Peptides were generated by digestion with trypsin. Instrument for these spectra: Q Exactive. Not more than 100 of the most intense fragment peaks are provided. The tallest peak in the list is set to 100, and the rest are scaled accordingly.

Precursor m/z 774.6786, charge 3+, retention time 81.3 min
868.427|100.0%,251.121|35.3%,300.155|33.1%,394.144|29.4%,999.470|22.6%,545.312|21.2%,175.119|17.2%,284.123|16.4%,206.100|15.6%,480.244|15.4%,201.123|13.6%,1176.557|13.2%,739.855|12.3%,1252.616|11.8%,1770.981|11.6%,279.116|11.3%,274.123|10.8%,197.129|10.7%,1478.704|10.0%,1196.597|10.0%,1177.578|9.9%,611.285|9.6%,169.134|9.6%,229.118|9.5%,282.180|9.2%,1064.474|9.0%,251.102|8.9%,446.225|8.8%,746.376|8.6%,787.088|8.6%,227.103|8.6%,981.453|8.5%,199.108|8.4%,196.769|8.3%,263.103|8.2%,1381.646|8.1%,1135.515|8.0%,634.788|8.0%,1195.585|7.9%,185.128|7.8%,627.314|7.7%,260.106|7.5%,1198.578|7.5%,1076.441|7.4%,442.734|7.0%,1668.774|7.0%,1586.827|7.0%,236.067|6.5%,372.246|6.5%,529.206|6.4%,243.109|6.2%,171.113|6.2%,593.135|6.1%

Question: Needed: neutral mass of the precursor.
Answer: (m/z − 1.00728) × 3 = 2321.014 Da.

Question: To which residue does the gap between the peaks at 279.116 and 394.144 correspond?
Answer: That is a gap of 115.028, so it matches aspartate (D) (residue mass 115.027).

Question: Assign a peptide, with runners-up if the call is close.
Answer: MFDYTDAPEGPVMPGSHSVER
Match confidence: 99%

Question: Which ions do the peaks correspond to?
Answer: 175.119 [y(1)], 627.314 [y(5)], 868.427 [y(8)], 999.470 [y(9)], 1195.585 [y(11)], 1252.616 [y(12)], 1381.646 [y(13)], 1478.704 [y(14)], 739.855 [y(14)++], 279.116 [b(2)], 394.144 [b(3)], 981.453 [y(9)-H2O], 1177.578 [y(11)-H2O], 251.121 [a(2)], 169.134 [int. PV-CO], 197.129 [int. PV], 199.108 [int. PE-CO], 201.123 [int. VE-CO], 227.103 [int. PE], 229.118 [int. VE], 263.103 [int. FD], 284.123 [int. DAP], 480.244 [int. PEGPV], 611.285 [int. PEGPVM], 1196.597 [y(11) 13C]

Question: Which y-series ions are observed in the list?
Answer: y1, y5, y8, y9, y11, y12, y13 and y14.

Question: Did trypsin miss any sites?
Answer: There are none.

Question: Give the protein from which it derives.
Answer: MIF4G domain-containing protein (LOC127374963, A0A8C4EF64), residues 306 to 326.

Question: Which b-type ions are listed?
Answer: b2 and b3.